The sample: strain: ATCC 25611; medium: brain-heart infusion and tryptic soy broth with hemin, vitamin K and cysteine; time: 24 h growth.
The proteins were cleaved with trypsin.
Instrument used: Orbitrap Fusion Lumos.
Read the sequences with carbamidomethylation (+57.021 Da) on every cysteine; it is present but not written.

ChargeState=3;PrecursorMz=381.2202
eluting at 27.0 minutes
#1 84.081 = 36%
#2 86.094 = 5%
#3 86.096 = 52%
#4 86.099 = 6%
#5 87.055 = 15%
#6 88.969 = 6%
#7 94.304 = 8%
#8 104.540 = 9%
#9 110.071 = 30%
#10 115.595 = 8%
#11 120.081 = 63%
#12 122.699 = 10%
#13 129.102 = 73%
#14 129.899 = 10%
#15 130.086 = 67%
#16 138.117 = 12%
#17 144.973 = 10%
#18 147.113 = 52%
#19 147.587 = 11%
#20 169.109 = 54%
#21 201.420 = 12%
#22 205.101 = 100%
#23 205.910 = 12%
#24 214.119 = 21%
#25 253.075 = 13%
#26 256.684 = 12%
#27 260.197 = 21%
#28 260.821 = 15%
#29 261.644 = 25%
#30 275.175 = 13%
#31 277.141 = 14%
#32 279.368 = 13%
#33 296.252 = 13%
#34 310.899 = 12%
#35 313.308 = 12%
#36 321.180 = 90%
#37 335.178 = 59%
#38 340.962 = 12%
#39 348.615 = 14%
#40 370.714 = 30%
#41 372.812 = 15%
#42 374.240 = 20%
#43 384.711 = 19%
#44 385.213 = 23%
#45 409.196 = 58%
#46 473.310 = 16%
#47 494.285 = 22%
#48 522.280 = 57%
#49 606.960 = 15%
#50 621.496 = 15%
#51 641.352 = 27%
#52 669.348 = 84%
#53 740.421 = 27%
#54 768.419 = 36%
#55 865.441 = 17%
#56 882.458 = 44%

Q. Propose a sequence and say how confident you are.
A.
1. HRDIFVNLK (very high, 99%)

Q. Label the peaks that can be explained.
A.
84.081  immonium K-NH3
86.096  immonium L/I
87.055  immonium N
110.071  immonium H
120.081  immonium F
129.102  y1-H2O
130.086  y1-NH3
147.113  y1
147.587  b2^2
205.101  b3^2
214.119  int(VN)
260.197  y2
261.644  b4^2
277.141  b2-NH3
335.178  b5^2
374.240  y3
384.711  b6^2
409.196  b3
473.310  y4
494.285  y8-NH3^2
522.280  b4
641.352  a5
669.348  b5
740.421  a6
768.419  b6
865.441  b7-NH3
882.458  b7

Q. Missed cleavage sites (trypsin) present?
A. 1 missed, following R2.